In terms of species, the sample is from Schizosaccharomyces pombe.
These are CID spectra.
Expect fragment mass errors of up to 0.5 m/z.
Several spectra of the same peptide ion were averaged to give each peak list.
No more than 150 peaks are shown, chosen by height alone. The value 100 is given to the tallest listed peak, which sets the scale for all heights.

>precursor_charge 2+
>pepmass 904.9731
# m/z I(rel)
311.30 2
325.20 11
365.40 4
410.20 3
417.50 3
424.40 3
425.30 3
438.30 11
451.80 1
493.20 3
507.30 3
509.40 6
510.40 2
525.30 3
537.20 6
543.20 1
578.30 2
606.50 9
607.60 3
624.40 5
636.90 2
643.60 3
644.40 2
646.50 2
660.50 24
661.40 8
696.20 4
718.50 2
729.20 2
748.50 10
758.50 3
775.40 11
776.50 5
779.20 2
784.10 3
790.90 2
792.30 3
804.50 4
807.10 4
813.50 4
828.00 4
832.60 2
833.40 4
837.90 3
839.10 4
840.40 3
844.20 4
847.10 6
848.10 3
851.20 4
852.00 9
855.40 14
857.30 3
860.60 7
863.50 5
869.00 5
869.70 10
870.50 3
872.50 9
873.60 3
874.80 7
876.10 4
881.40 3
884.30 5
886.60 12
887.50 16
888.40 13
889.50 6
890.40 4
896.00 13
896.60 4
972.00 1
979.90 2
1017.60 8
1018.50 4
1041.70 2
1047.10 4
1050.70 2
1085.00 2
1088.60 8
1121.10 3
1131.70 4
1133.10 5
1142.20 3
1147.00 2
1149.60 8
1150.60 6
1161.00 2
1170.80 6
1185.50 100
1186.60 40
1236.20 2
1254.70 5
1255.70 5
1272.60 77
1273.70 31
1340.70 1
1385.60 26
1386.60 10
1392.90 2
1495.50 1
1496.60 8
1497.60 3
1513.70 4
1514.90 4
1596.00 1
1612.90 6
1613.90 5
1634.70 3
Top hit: VPVQLSPAELDNEIER - high, 99%
Chemical formula: C78H129N21O28; Calculated monoisotopic mass: 1807.9316 Da; Bonds covered: 10 of 15; Taxon: Schizosaccharomyces pombe
Ions assigned: 1185.50 = y10, 1272.60 = y11, 1186.60 = y10 iso1, 1273.70 = y11 iso1, 1385.60 = y12, 660.50 = y5, 855.40 = y15++, 896.00 = parent-H2O++, 775.40 = y6, 748.50 = y13-H2O++, 1386.60 = y12 iso1, 606.50 = b6-H2O, 1149.60 = b11, 1088.60 = y9, 661.40 = y5 iso1, 537.20 = b5, 1150.60 = b11 iso1, 1612.90 = y14, 1613.90 = y14 iso1, 776.50 = y6 iso1, 624.40 = b6, 1254.70 = y11-H2O, 1131.70 = b11-H2O, 1513.70 = y13, 607.60 = b6-H2O iso1, 424.40 = b4, 1634.70 = b15